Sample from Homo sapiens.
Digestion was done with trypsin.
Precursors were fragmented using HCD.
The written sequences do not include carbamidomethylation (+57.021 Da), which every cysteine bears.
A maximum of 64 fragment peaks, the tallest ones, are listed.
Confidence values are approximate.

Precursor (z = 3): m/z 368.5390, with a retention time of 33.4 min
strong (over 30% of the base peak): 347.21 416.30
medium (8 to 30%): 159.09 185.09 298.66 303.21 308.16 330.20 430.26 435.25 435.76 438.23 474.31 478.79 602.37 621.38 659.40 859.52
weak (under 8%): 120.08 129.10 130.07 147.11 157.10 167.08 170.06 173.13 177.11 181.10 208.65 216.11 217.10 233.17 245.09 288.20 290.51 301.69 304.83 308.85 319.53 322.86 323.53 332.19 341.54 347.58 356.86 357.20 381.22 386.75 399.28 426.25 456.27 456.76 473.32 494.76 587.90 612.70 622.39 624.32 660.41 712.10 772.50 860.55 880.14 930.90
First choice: M(ox)PSLGWLRK (confidence 99%)
Modifications: oxidation on M1
Elemental formula: C50H82N14O12S
Calculated monoisotopic mass: 1102.5957 Da
Error: -0.5 ppm
Organism: Homo sapiens
Stretches of unproven order: none
Assigned peaks:
m/z 129.10: y1-H2O
m/z 147.11: y1
m/z 159.09: imm. W
m/z 181.10: b2-CH4SO
m/z 208.65: y3++
m/z 217.10: a2
m/z 245.09: b2
m/z 301.69: y4++
m/z 303.21: y2
m/z 319.53: y8+++
m/z 330.20: y5++
m/z 347.21: precursor-CH4SO+++
m/z 386.75: y6++
m/z 399.28: y3-NH3
m/z 416.30: y3
m/z 430.26: y7++
m/z 438.23: b5-CH4SO
m/z 456.27: internal WLR
m/z 478.79: y8++
m/z 602.37: y4
m/z 659.40: y5
m/z 859.52: y7